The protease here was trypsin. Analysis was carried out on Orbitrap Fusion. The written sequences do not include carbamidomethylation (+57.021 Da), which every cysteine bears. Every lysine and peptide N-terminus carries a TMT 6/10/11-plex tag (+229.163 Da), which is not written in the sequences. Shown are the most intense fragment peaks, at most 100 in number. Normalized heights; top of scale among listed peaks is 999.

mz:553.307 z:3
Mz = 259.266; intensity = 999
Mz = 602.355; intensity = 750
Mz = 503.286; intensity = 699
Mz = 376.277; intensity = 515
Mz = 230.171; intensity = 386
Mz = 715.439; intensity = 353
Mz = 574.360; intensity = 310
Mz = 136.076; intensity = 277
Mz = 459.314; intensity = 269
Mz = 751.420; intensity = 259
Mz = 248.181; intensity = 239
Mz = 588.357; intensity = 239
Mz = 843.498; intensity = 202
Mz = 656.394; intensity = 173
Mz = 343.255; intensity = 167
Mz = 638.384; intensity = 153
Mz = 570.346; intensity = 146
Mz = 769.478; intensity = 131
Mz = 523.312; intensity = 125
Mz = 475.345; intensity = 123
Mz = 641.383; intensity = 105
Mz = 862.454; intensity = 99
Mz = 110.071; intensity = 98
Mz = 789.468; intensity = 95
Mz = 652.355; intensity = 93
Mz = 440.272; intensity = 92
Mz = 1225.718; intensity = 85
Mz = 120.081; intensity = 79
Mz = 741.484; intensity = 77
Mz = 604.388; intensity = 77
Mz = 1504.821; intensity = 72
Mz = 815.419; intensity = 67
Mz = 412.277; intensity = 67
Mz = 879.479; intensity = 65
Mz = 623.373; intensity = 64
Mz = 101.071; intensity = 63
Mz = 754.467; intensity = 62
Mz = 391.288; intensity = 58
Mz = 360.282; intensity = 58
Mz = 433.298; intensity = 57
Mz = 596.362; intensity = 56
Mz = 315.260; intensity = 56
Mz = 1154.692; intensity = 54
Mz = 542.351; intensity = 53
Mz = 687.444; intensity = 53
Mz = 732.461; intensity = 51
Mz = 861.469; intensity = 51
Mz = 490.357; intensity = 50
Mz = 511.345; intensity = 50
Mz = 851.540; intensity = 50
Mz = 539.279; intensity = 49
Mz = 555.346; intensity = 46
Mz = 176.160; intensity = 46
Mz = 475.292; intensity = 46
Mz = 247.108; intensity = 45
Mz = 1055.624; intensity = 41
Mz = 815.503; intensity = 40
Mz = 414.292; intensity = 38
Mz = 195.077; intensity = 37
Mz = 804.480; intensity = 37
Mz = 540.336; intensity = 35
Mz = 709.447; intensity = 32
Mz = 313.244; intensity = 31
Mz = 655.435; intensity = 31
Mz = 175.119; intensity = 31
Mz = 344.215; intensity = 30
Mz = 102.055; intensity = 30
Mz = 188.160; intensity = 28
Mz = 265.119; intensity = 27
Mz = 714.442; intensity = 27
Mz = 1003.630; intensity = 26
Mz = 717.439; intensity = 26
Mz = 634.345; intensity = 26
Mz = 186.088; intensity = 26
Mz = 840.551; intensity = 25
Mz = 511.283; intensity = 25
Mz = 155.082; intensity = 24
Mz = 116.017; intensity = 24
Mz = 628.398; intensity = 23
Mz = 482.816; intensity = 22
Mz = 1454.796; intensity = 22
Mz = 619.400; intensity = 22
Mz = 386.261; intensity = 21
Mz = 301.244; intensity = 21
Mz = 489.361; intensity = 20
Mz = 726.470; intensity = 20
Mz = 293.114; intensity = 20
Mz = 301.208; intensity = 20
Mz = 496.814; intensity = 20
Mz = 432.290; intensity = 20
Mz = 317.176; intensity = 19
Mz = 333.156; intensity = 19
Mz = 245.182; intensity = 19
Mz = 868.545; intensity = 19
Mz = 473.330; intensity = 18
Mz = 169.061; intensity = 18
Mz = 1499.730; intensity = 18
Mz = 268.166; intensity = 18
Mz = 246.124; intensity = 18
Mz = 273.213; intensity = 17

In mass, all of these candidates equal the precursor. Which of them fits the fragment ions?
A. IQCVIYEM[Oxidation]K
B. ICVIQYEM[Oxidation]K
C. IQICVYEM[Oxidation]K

B fits best.

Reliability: 99%
Annotation: 376.277 [y_1] | 523.312 [y_2] | 652.355 [y_3] | 815.419 [y_4] | 343.255 [b_1] | 503.286 [b_2] | 602.355 [b_3] | 715.439 [b_4] | 843.498 [b_5] | 459.314 [y_2-CH4SO] | 588.357 [y_3-CH4SO] | 634.345 [y_3-H2O] | 751.420 [y_4-CH4SO] | 879.479 [y_5-CH4SO] | 315.260 [a_1] | 475.292 [a_2] | 574.360 [a_3] | 687.444 [a_4] | 815.503 [a_5] | 101.071 [imm. Q] | 102.055 [imm. E] | 136.076 [imm. Y] | 230.171 [tag ion]